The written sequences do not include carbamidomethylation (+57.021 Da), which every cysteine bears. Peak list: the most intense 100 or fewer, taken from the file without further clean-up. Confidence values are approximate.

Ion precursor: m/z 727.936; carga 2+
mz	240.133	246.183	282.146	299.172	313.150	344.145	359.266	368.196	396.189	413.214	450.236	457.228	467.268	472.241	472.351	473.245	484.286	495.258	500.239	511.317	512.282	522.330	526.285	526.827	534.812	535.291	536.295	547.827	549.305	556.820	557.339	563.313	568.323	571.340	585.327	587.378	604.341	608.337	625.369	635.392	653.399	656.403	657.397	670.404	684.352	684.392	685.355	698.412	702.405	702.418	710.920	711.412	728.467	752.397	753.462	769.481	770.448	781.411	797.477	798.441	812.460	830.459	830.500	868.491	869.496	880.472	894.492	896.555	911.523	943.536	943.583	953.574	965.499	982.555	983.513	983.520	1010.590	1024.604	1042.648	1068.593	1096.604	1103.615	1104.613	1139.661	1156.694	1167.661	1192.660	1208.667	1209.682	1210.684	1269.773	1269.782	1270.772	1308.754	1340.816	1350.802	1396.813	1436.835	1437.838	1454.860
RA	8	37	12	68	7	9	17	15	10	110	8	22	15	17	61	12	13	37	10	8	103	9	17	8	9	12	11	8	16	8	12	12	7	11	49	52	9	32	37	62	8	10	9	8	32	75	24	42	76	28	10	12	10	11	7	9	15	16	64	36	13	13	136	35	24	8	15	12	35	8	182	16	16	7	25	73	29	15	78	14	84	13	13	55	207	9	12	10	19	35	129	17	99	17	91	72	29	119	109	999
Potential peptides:
* NALNVLKDDLLVK	very high, 99%
Formula: C65H115N17O20
Share of listed intensity explained: 65%
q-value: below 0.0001
Ion assignments:
- 1454.860: precursor
- 1156.694: y10
- 943.583: y8
- 830.500: y7
- 413.214: b4
- 512.282: b5
- 1340.816: y12
- 1096.604: b10
- 1042.648: y9
- 702.405: y6
- 684.392: y6-H2O
- 299.172: b3
- 635.392: y11++
- 472.351: y4
- 1139.661: y10-NH3
- 587.378: y5
- 625.369: b6
- 246.183: y2
- 495.258: b5-NH3
- 868.491: b8
- 608.337: b6-NH3
- 983.513: b9
- 869.496: b8 isotope
- 457.228: internal DDLL
- 1209.682: b11
- 472.241: internal LKDD
- 359.266: y3
- 1308.754: b12
- 1269.782: y11
- 965.499: b9-H2O
- 484.286: a5
- 282.146: b3-NH3
- 1192.660: b11-NH3
- 396.189: b4-NH3
- 344.145: internal DDL
- 753.462: b7

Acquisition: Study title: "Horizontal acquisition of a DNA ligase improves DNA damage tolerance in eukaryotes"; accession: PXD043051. Source species: Adineta vaga. Sample conditions: material: whole animal soluble protein extract. For digestion, trypsin was used. Instrument of acquisition: timsTOF Pro.